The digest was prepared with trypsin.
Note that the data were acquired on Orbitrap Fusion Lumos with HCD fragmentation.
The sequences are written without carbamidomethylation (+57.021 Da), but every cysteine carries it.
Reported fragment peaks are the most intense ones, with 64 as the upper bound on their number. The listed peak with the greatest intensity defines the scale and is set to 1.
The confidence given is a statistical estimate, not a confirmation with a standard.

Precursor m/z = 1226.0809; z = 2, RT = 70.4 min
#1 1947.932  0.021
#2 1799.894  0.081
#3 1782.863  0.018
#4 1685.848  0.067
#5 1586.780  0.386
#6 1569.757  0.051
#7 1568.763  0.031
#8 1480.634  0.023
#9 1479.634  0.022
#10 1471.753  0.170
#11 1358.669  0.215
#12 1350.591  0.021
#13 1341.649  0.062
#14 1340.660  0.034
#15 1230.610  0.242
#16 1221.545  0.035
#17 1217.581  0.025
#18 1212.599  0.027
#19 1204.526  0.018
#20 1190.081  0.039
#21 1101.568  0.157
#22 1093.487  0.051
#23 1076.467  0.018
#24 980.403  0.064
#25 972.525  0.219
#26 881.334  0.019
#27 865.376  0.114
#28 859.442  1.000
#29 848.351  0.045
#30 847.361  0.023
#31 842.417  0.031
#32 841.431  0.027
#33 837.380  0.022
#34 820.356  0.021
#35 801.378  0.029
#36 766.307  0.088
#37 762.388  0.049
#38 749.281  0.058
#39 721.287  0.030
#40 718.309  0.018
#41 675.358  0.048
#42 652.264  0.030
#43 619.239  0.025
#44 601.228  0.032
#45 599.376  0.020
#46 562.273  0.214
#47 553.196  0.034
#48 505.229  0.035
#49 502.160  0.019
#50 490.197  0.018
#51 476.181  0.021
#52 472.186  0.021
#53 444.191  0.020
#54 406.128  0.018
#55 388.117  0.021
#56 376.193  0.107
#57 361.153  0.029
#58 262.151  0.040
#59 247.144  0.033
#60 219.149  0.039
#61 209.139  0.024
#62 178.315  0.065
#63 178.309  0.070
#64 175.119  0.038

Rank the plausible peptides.
VFEEM[Oxidation]NVDLQEELPSLWNSR
Confidence in the match: 99%
Not ruled out: none

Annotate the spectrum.
175.119 (y1), 219.149 (a2), 247.144 (b2), 262.151 (y2), 361.153 (internal M[Oxidation]NV), 388.117 (internal EEM[Oxidation]-H2O), 406.128 (internal EEM[Oxidation]), 476.181 (internal M[Oxidation]NVD), 490.197 (internal EM[Oxidation]NV), 505.229 (b4), 553.196 (internal FEEM[Oxidation]), 562.273 (y4), 652.264 (b5), 675.358 (y5), 749.281 (b6-NH3), 762.388 (y6), 766.307 (b6), 801.378 (b7-CH4SO), 837.380 (a7), 841.431 (y7-H2O), 842.417 (y7-NH3), 847.361 (b7-H2O), 848.351 (b7-NH3), 859.442 (y7), 865.376 (b7), 972.525 (y8), 980.403 (b8), 1076.467 (b9-NH3), 1093.487 (b9), 1101.568 (y9), 1204.526 (b10-NH3), 1212.599 (y10-H2O), 1221.545 (b10), 1230.610 (y10), 1340.660 (y11-H2O), 1341.649 (y11-NH3), 1350.591 (b11), 1358.669 (y11), 1471.753 (y12), 1479.634 (b12), 1480.634 (b12 M+1), 1568.763 (y13-H2O), 1569.757 (y13-NH3), 1586.780 (y13), 1685.848 (y14), 1782.863 (y15-NH3), 1799.894 (y15)

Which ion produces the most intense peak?
m/z 859.442: y7, the last 7 residues (PSLWNSR), charge 1+.

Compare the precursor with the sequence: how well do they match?
The theoretical m/z is 1226.0785, which gives an error of +2.0 ppm.

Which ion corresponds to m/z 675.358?
It is y5 at m/z 675.358: the last 5 residues (LWNSR), charge 1+.

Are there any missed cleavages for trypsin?
None were missed.